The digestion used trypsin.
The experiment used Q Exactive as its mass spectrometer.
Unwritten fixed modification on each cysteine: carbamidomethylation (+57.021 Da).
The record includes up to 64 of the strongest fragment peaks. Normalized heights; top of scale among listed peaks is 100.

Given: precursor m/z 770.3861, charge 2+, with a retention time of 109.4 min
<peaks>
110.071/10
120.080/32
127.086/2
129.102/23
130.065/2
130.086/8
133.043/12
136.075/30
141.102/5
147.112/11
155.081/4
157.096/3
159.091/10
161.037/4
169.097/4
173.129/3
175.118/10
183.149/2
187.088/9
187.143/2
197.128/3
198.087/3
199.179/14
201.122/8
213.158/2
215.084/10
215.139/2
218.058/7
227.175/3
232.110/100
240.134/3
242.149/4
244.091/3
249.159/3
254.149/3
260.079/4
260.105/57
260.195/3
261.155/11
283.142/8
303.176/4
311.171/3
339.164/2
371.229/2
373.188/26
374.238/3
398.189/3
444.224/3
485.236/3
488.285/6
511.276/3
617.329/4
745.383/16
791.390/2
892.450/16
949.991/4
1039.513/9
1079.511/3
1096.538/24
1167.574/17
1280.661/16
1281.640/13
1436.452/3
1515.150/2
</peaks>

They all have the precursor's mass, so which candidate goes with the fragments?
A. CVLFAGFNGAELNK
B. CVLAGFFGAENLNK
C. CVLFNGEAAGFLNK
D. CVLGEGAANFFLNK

B

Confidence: very high
Assignments:
147.11 y1
261.16 y2
374.24 y3
488.29 y4
617.33 y5
745.38 y7
892.45 y8
1039.51 y9
1096.54 y10
1167.57 y11
1280.66 y12
260.11 b2
373.19 b3
444.22 b4
129.10 y1-H2O
130.09 y1-NH3
1079.51 y10-NH3
133.04 a1
232.11 a2
213.16 int. VL
242.15 int. LAG
244.09 int. EN
120.08 F immonium